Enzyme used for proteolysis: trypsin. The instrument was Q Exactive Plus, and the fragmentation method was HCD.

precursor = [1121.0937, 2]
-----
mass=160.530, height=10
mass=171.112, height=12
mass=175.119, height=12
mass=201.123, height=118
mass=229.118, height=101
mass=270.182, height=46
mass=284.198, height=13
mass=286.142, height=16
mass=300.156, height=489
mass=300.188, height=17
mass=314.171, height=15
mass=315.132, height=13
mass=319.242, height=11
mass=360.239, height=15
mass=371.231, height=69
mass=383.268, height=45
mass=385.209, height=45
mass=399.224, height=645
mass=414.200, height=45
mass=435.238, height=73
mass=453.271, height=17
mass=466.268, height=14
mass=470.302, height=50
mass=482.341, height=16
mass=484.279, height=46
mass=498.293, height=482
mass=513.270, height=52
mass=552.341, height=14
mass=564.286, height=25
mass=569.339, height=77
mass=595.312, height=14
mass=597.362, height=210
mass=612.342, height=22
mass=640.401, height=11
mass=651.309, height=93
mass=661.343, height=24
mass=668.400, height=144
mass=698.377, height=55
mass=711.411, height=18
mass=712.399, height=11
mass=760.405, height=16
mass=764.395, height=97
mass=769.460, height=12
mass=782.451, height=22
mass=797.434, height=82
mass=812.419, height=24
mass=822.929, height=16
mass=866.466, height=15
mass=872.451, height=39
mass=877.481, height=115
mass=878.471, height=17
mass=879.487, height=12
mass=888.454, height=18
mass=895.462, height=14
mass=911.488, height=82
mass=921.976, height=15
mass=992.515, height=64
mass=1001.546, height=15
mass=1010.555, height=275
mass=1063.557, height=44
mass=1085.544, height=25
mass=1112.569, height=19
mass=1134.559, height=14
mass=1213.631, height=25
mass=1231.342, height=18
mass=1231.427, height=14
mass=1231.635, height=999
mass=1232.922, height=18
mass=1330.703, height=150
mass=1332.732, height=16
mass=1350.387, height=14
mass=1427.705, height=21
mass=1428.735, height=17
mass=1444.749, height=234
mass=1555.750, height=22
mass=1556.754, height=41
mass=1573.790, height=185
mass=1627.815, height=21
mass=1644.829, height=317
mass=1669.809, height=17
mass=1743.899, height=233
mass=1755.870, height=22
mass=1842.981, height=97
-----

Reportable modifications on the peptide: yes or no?
Yes. Present: carbamidomethylation on C19.

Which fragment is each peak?
| m/z | ion |
|---|---|
| 171.112 | internal-AV |
| 201.123 | a(2) |
| 229.118 | b(2) |
| 270.182 | internal-AVV |
| 284.198 | internal-IAV |
| 300.156 | b(3) |
| 315.132 | internal-AEN |
| 371.231 | a(4) |
| 383.268 | internal-IAVV |
| 399.224 | b(4) |
| 414.200 | internal-VAEN |
| 435.238 | y(3) |
| 498.293 | b(5) |
| 564.286 | y(4) |
| 597.362 | b(6) |
| 640.401 | a(7) |
| 651.309 | y(5) |
| 668.400 | b(7) |
| 764.395 | y(6) |
| 797.434 | b(8) |
| 872.451 | y(16)²⁺ |
| 877.481 | y(7) |
| 911.488 | b(9) |
| 921.976 | y(17)²⁺ |
| 992.515 | y(8) |
| 1010.555 | b(10) |
| 1063.557 | y(9) |
| 1213.631 | y(11)-H2O |
| 1231.635 | y(11) |
| 1330.703 | y(12) |
| 1444.749 | y(13) |
| 1556.754 | y(14)-NH3 |
| 1573.790 | y(14) |
| 1627.815 | y(15)-NH3 |
| 1644.829 | y(15) |
| 1743.899 | y(16) |
| 1842.981 | y(17) |

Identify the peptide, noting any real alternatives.
- DIAVVVAENVPAADILSEC(+57.02)KK: 99%